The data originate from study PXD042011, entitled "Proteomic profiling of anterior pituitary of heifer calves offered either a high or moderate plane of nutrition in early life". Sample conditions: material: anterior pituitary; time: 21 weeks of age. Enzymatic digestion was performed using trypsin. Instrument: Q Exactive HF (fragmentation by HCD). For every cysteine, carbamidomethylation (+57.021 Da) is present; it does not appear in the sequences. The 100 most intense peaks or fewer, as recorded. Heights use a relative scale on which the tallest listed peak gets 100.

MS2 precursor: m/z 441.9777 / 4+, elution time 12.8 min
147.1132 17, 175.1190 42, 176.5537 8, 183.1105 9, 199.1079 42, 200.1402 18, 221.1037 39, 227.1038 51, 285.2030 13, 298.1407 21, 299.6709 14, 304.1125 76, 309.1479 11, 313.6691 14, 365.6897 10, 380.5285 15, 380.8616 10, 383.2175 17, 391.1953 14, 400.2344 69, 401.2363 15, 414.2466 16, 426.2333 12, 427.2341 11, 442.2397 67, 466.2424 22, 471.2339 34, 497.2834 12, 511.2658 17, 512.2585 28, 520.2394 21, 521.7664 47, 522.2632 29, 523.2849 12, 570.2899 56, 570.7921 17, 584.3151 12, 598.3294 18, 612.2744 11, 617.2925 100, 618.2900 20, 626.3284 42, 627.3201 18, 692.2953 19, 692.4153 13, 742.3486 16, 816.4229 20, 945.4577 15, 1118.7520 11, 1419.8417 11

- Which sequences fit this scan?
  RKDPEPPEAKPESER [99%]

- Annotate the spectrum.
  175.1190,y1
199.1079,int PE-CO
200.1402,int AK
227.1038,int PE
285.2030,b2
298.1407,int PEA
309.1479,y5 2+
313.6691,b5 2+
380.5285,y10 3+
380.8616,y10 3+ isotope
391.1953,y3
400.2344,b3
401.2363,b3 isotope
426.2333,int PEAK
466.2424,b8-H2O 2+
497.2834,b4
520.2394,y4
521.7664,y9 2+
522.2632,y9 2+ isotope
523.2849,int PPEAK
570.2899,y10 2+
570.7921,y10 2+ isotope
598.3294,a5
617.2925,y5
618.2900,y5 isotope
626.3284,b5
816.4229,y7
945.4577,y8